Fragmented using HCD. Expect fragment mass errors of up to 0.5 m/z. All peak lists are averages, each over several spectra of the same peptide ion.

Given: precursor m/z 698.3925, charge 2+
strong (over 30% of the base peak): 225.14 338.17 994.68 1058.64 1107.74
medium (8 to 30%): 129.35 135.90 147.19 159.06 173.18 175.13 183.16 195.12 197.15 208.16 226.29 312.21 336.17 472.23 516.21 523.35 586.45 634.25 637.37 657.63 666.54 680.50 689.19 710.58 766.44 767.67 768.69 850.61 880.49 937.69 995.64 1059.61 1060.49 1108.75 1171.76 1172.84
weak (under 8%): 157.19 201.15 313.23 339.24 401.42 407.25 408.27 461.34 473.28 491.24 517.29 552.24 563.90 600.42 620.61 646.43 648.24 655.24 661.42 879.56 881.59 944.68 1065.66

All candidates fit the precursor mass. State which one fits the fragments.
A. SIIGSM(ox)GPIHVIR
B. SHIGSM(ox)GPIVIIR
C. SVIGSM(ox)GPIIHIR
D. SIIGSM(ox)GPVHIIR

The answer is B.

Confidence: 99%
Assignments: y1-H2O at 157.19, y1 at 175.13, a2 at 197.15, b2 at 225.14, b3 at 338.17, y3 at 401.42, y11++ at 586.45, y12++ at 655.24, y6 at 710.58, y7 at 767.67, y7 M+1 at 768.69, y10 at 1058.64, y10 M+1 at 1059.61, y11 at 1171.76, y11 M+1 at 1172.84